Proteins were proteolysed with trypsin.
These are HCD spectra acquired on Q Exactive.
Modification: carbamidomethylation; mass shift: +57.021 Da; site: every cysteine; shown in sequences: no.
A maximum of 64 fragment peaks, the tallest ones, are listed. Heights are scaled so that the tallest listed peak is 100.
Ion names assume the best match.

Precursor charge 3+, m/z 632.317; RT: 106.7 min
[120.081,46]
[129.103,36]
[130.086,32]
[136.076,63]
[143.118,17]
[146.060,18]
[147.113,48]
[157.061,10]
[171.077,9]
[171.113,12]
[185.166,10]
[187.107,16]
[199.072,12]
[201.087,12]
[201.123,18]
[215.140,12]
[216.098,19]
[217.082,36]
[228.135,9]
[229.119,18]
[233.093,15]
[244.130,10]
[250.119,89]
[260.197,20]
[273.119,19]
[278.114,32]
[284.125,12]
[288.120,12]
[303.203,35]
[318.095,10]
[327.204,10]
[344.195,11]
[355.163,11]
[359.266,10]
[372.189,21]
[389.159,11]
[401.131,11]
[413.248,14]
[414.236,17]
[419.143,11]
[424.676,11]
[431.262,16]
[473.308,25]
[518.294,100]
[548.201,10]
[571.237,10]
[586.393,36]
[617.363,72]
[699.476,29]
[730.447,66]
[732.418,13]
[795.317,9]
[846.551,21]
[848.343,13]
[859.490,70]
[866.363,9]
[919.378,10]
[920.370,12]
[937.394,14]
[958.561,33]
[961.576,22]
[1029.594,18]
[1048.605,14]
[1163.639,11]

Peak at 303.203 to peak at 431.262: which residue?
Observed difference: 128.059. Matching residue: glutamine (Q). Residue mass: 128.059.

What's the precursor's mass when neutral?
Subtract 1.00728 from the m/z and multiply the result by 3: 1893.929 Da.

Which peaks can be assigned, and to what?
y5 = 518.29 | a2 = 250.12 | y6 = 617.36 | y8 = 859.49 | y7 = 730.45 | imm. Y = 136.08 | y1 = 147.11 | internal SE = 217.08 | y1-H2O = 129.10 | y3 = 303.20 | y9 = 958.56 | y1-NH3 = 130.09 | b2 = 278.11 | internal VSQG = 372.19 | internal SQG = 273.12 | internal SQ = 216.10 | y10 = 1029.59 | internal VE-CO = 201.12 | internal VE = 229.12 | y4-NH3 = 414.24 | internal AV-CO = 143.12 | internal VS = 187.11 | y4 = 431.26 | b9 = 937.39 | b8-H2O = 848.34 | internal AV = 171.11 | internal SE-H2O = 199.07 | internal SEA = 288.12 | b9-NH3 = 920.37 | internal EA = 201.09 | b9-H2O = 919.38 | b5-NH3 = 548.20 | internal TAA = 244.13 | b7 = 795.32

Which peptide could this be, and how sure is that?
1) NYSEAETAAVELVSQGVK: 0.99

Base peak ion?
The annotation at m/z 518.294 is y5, which stands for the last 5 residues (SQGVK), charge 1+.

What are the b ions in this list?
b2, b7 and b9.